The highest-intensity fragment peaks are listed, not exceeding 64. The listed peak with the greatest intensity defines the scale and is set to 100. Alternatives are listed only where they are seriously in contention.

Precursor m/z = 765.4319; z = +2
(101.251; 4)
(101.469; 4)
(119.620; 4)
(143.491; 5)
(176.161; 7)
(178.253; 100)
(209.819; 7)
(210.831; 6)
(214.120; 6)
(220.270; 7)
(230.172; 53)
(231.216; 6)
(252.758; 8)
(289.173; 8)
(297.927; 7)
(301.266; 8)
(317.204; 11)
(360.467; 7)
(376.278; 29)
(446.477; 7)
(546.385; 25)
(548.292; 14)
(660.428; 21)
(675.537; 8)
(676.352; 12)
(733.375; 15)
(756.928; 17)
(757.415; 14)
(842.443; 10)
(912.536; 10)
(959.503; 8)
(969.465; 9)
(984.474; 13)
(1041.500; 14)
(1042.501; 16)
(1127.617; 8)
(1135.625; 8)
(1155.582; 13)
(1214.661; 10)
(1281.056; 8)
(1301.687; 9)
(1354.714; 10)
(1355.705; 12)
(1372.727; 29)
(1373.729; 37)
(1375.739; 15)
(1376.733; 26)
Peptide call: [+229.1629]-SSGSAGGHNGIK[+229.1629]
Certainty: confident, 99%
Mods: a TMT 6/10/11-plex tag on the N-terminus and a TMT 6/10/11-plex tag on K12
Calculated mass: 1528.8363 Da
Error: +8.4 ppm
Intensity explained: 33%
Bond coverage: 8 of 11
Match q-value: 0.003
From protein: Peptidyl-tRNA hydrolase (pth, B8FZA5)
Position in protein: 103-114
Protein's organism: Desulfitobacterium hafniense
Observed mass: 1528.849 Da
Order taken from the database: S2-S4, A5-G6
Explained peaks: 376.28 = y1 +K[+229.1629], 546.39 = y3 +GI, 660.43 = y4 +N, 317.20 = b1 +[+229.1629]-S, 548.29 = b4 +SGS, 676.35 = b6 +AG, 733.38 = b7 +G, 984.47 = b9 +HN, 1041.50 = b10 +G, 230.17 = tag ion, 1042.50 = b10 isotope

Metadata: Taxonomy: Desulfitobacterium hafniense DCB-2. Sample conditions: strain: DCB-2; material: cells; extract: OFF-Gel peptide fraction; fraction: 12. Digest: trypsin. Instrument: Orbitrap Fusion Lumos (fragmentation by HCD).